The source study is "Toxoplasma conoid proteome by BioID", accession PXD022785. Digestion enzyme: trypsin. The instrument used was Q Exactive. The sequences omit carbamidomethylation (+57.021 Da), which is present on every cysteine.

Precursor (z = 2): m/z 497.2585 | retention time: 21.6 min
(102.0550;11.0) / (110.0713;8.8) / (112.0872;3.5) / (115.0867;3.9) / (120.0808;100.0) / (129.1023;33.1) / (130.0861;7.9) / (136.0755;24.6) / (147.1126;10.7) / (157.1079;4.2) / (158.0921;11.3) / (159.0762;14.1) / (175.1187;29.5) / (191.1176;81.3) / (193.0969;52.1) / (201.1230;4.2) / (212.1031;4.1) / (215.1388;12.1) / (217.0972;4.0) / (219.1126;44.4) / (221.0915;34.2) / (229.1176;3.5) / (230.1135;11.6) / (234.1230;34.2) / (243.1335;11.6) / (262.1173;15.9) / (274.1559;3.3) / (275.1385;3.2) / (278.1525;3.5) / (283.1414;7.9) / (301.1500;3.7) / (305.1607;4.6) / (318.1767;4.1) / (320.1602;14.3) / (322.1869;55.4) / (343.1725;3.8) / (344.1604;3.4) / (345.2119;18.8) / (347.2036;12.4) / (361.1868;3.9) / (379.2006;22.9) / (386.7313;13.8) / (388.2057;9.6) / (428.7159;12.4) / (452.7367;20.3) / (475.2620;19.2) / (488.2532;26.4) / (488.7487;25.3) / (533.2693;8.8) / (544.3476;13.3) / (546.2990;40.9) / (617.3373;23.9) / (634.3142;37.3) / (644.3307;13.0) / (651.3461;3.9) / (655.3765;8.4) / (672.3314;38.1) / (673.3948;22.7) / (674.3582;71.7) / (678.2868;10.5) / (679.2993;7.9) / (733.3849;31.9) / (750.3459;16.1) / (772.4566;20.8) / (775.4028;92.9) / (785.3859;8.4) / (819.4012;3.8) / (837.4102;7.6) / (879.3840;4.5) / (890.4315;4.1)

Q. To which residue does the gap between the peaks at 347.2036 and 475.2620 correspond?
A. The spacing of 128.0584 matches glutamine (Q), whose residue mass is 128.0586.

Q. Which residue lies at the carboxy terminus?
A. Arginine [R].

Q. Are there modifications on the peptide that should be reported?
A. None.

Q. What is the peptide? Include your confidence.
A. AFTGAAQTAR (0.99)

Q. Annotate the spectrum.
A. 112.09 is imm. R-NH3, 120.08 is imm. F, 157.11 is y(1)-H2O, 158.09 is y(1)-NH3, 159.08 is internal TG, 175.12 is y(1), 191.12 is a(2), 212.10 is internal QT-H2O, 219.11 is b(2), 230.11 is internal QT, 283.14 is internal AQT-H2O, 301.15 is internal AQT, 320.16 is b(3), 347.20 is y(3), 379.20 is y(8)-H2O++, 388.21 is y(8)++, 452.74 is y(9)-H2O++, 475.26 is y(4), 488.25 is prec-H2O++, 488.75 is prec-NH3++, 546.30 is y(5), 617.34 is y(6), 674.36 is y(7), 775.40 is y(8), 819.40 is b(9)

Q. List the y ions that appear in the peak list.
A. y1, y3, y4, y5, y6, y7 and y8.